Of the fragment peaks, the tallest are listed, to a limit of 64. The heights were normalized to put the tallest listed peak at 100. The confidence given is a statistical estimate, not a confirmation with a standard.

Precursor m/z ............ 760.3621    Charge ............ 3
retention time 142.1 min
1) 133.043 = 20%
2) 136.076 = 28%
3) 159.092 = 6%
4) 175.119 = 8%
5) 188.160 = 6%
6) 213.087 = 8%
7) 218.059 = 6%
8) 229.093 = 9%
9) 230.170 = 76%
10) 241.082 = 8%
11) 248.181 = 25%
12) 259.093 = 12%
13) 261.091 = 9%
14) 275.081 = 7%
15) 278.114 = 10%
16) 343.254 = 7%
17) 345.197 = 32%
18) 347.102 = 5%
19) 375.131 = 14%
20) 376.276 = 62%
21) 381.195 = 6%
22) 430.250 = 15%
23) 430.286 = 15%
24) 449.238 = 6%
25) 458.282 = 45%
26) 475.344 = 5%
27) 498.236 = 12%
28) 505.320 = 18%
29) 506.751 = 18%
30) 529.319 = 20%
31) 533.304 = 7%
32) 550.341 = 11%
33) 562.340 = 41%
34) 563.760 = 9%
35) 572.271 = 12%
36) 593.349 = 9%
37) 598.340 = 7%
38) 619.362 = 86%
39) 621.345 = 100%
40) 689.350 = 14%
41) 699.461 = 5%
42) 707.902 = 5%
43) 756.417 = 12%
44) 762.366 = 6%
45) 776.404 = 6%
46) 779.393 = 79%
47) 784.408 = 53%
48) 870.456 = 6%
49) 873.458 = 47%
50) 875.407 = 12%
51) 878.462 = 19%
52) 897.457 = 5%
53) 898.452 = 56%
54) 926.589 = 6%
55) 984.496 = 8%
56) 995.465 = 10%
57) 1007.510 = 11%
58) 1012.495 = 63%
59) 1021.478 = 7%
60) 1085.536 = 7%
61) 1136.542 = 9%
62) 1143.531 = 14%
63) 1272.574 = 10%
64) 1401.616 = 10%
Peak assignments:
376.276 → y1 +K(tmt)
505.320 → y2 +E
562.340 → y3 +G
619.362 → y4 +G
779.393 → y5 +C(cam)
878.462 → y6 +V
1007.510 → y7 +E
1136.542 → y8 +E
345.197 → b1 +(tmt)-D
458.282 → b2 +I
621.345 → b3 +Y
784.408 → b4 +Y
898.452 → b5 +N
1012.495 → b6 +N
1143.531 → b7 +M
1272.574 → b8 +E
1401.616 → b9 +E
762.366 → y5-NH3
381.195 → y5-H2O 2+
995.465 → b6-NH3
430.286 → a2
593.349 → a3
756.417 → a4
870.456 → a5
984.496 → a6
218.059 → int C(cam)G
229.093 → int NN
241.082 → int EE-H2O
259.093 → int EE
261.091 → int ME
275.081 → int C(cam)GG
278.114 → int YN
375.131 → int NME
133.043 → C(cam) immonium
136.076 → Y immonium
230.170 → tag ion
Peptide call: (tmt)-DIYYNNMEEVC(cam)GGEK(tmt)
Certainty: high, 99%
Molecular formula: C92[13C]8H153N21[15N]2O33S2 | Calculated mass: 2278.0652 Da | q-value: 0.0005 | From protein: Atlastin-3 (ATL3, Q6DD88)

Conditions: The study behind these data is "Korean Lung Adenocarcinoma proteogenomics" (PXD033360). In terms of species, the sample is from Homo sapiens. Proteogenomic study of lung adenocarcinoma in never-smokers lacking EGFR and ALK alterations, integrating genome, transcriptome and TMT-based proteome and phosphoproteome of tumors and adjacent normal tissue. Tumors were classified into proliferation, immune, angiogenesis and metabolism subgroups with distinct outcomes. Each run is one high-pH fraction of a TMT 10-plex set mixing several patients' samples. Sample details: material: lung tissue; clinical group: never-smoker lung adenocarcinoma without EGFR or ALK alteration; extract: tryptic peptides, high-pH reversed-phase fraction, global proteome; fraction: 20. The protein sample was treated with trypsin for digestion. Which instrument and fragmentation? Q Exactive and HCD.